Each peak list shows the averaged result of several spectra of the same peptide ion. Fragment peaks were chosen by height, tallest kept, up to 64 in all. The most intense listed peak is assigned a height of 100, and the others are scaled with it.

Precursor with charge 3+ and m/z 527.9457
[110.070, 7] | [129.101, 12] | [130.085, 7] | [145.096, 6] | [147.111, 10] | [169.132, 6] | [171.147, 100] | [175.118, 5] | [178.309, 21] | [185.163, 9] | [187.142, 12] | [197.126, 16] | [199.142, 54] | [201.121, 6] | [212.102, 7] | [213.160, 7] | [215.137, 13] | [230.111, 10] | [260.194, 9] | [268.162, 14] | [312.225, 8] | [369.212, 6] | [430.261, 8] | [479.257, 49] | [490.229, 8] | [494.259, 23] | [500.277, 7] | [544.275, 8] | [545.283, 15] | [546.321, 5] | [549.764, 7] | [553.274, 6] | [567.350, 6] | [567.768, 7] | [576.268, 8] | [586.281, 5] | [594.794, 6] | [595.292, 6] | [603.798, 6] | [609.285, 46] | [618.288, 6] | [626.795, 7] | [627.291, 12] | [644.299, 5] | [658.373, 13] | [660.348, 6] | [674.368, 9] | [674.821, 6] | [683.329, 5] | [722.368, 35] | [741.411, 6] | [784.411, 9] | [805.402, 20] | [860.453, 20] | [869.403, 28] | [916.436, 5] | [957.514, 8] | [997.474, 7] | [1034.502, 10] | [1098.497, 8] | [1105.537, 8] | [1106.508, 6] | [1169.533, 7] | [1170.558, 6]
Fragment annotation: y1 +K 147.111; y2 +I 260.194; y4 +SM(ox) 494.259; y5 +D 609.285; y6 +L 722.368; y7 +M(ox) 869.403; y9 +TQ 1098.497; y10 +A 1169.533; b2 +VV 199.142; b3 +I 312.225; b8 860.453; y1-H2O 129.101; y1-NH3 130.085; y4-CH4SO 430.261; y5-CH4SO 545.283; y6-CH4SO 658.373; y7-CH4SO 805.402; y8-H2O(2+) 490.229; y9-CH4SO 1034.502; y10-CH4SO 1105.537; y10-H2O(2+) 576.268; y11-H2O(2+) 626.795; y11-NH3(2+) 627.291; y12-H2O(2+) 683.329; b6-H2O 567.350; a2 171.147; VI-CO internal 185.163; IT-CO internal 187.142; IT-H2O internal 197.126; TQ-H2O internal 212.102; VI internal 213.160; IT internal 215.137; TQ internal 230.111
Peptide: VVITATQM(ox)LDSM(ox)IK
Certainty: very high
Modifications: oxidation on M8 and oxidation on M12
Monoisotopic mass: 1580.8154 Da
Source protein: Pyruvate kinase I (pykF, P0AD61)
Residues the ladder does not order: T6-Q7, S11-M12

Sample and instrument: Derived from Escherichia coli. Fragment ions were generated by HCD.